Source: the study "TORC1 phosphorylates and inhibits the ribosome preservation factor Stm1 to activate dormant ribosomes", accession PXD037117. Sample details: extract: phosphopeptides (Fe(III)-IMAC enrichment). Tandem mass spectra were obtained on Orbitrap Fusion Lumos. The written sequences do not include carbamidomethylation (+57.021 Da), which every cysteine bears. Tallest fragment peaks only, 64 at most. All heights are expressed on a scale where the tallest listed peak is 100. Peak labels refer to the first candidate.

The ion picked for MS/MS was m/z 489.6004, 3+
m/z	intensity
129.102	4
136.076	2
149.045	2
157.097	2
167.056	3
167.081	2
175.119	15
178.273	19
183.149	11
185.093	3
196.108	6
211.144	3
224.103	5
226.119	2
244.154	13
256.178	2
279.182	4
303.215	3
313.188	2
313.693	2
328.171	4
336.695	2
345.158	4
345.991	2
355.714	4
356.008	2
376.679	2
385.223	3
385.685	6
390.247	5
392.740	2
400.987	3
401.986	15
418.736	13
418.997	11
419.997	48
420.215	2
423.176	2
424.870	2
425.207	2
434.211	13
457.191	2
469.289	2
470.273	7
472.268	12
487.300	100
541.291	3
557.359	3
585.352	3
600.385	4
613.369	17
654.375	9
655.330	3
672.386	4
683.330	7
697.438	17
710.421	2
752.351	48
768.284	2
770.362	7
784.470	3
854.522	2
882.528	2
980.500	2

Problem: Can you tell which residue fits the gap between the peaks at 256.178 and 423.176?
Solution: Between the peaks lies a gap of 166.998, matching serine (S) with phosphorylation, for which the residue mass is 166.998.

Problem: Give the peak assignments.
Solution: 175.12 = y(1); 303.22 = y(2); 390.25 = y(3); 487.30 = y(4); 244.15 = y(4)++; 600.39 = y(5); 697.44 = y(6); 784.47 = y(7); 392.74 = y(7)++; 256.18 = b(2); 423.18 = b(3); 683.33 = b(5); 770.36 = b(6); 385.69 = b(6)++; 434.21 = b(7)++; 980.50 = b(8); 469.29 = y(4)-H2O; 470.27 = y(4)-NH3; 472.27 = b(4)-H3PO4; 585.35 = b(5)-H3PO4; 672.39 = b(6)-H3PO4; 752.35 = b(6)-H2O; 336.70 = b(6)-H3PO4++; 376.68 = b(6)-H2O++; 385.22 = b(7)-H3PO4++; 425.21 = b(7)-H2O++; 882.53 = b(8)-H3PO4; 655.33 = a(5); 157.10 = internal SP-CO; 167.08 = internal SP-H2O; 183.15 = internal PI-CO; 185.09 = internal SP; 211.14 = internal PI; 313.19 = internal PSK

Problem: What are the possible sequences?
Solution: VRS(ph)FISPIPSKR
Confidence in the match: 0.99

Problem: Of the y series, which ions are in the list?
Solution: y1, y2, y3, y4, y5, y6 and y7.

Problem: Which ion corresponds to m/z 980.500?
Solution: m/z 980.500: b(8), the first 8 residues (VRSFISPI), charge 1+.

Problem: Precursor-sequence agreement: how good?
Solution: Calc. m/z 489.6008, error -0.9 ppm.